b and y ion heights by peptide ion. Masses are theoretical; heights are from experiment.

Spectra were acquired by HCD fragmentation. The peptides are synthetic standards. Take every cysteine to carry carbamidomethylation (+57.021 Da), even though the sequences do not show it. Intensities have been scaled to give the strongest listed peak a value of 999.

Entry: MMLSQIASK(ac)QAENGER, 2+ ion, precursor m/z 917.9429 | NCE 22
175.119 120 y1
263.088 160 b2
304.162 20 y2
361.183 180 y3
376.172 120 b3
463.204 70 b4
475.226 260 y4
591.263 220 b5
604.269 230 y5
675.306 350 y6
686.844 70 y12++
704.347 400 b6
730.360 330 y13++
775.384 250 b7
786.902 220 y14++
803.364 480 y7
852.423 40 y15++
862.416 90 b8
973.470 250 y8
1032.522 150 b9
1060.502 749 y9
1131.539 999 y10
1160.580 170 b10
1231.617 90 b11
1244.623 350 y11
1360.660 110 b12
1372.682 160 y12
1459.714 150 y13
1474.703 30 b13
1572.798 30 y14
1660.767 30 b15

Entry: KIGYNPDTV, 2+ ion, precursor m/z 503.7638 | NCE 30
118.086 549 y1
219.134 619 y2
242.186 130 b2
288.661 40 b5++
299.208 60 b3
394.701 100 b7++
431.214 310 y4
445.224 260 b8++
462.271 220 b4
545.257 40 y5
576.314 729 b5
673.367 70 b6
788.394 999 b7
889.441 559 b8

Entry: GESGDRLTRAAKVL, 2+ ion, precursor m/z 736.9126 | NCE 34
187.071 114 b2
231.170 38 y2
359.265 63 y3
486.746 76 b9++
501.340 25 y5
514.340 771 y9++
522.265 38 b10++
557.784 63 b11++
600.365 38 y11++
602.253 76 b6
621.831 468 b12++
643.881 999 y12++
671.365 240 b13++
758.488 63 y7
871.572 114 y8
1114.560 51 b11

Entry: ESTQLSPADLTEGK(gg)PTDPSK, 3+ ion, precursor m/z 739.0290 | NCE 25
147.113 20 y1
331.198 200 y3
446.188 70 b4
472.246 50 y8++
559.272 90 b5
587.291 40 y10++
643.833 20 y11++
644.325 280 y6
646.304 30 b6
701.346 50 y12++
785.391 669 y14++
786.381 80 b14++
828.907 999 y15++
885.431 400 b16++
886.463 70 y7
929.421 40 b9
943.484 130 y8
949.479 100 y17++
1000.003 60 y18++
1042.505 30 b10
1072.527 80 y9
1173.575 50 y10

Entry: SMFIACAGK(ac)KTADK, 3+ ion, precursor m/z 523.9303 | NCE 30
147.113 70 y1
219.080 260 b2
262.140 30 y2
333.177 20 y3
366.148 80 b3
395.227 20 y7++
430.745 40 y8++
434.225 40 y4
510.761 210 y9++
546.279 769 y10++
562.320 40 y5
602.821 500 y11++
676.356 999 y12++
732.425 20 y6
741.876 20 y13++
789.446 130 y7
860.484 150 y8
1020.514 100 y9
1091.551 210 y10

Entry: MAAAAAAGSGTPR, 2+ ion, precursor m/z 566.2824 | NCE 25
203.085 310 b2
272.172 160 y2
274.122 529 b3
323.169 20 y7++
345.159 400 b4
358.688 10 y8++
373.219 60 y3
394.206 50 y9++
416.196 370 b5
429.725 20 y10++
430.241 150 y4
465.244 90 y11++
487.233 380 b6
500.762 20 y12++
517.273 170 y5
558.270 210 b7
574.294 969 y6
615.292 50 b8
645.331 889 y7
702.324 30 b9
716.369 999 y8
759.345 10 b10
787.406 769 y9
858.443 360 y10
860.393 30 b11
929.480 350 y11
1000.517 90 y12